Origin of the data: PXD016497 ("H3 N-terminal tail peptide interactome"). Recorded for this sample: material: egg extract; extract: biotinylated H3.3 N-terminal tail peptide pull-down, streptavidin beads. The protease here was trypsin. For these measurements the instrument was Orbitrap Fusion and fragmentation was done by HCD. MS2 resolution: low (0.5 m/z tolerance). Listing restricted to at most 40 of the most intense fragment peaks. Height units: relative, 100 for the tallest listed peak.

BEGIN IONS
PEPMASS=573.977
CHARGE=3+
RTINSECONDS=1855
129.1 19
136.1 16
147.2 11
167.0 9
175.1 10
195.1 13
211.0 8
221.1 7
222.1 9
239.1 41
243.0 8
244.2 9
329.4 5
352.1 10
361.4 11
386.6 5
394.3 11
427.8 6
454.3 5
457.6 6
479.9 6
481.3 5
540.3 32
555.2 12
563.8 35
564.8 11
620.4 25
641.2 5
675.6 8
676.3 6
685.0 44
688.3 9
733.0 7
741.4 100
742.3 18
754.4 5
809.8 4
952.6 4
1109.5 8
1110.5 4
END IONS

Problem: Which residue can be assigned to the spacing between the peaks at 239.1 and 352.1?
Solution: Gap: 113.0 | Match: leucine or isoleucine (L/I) | Residue mass: 113.1

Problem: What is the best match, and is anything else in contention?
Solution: THLEIPLEENVNRR [99%]

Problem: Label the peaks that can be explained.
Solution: 175.1 = y1 +R | 563.8 = y9²⁺ | 620.4 = y10²⁺ +I | 685.0 = y11²⁺ +E | 741.4 = y12²⁺ +L | 809.8 = y13²⁺ +H | 540.3 = y13³⁺ | 239.1 = b2 +TH | 352.1 = b3 +L | 481.3 = b4 +E | 641.2 = y5-NH3 | 1109.5 = y9-NH3 | 221.1 = b2-H2O | 211.0 = a2 | 555.2 = y9-NH3²⁺ or y9-H2O²⁺ | 1110.5 = y9-NH3 13C

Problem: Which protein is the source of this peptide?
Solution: Coiled-coil domain-containing protein 124-B (ccdc124-b, Q6DD17), residues 118 to 131.

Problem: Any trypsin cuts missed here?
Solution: The chain stayed uncut after R13, which makes 1.

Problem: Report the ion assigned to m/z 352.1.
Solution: The identity of the m/z 352.1 peak is b3: the first 3 residues (THL), charge 1+.

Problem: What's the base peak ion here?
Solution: Peak at m/z 741.4, assigned y12²⁺: the last 12 residues (LEIPLEENVNRR), charge 2+.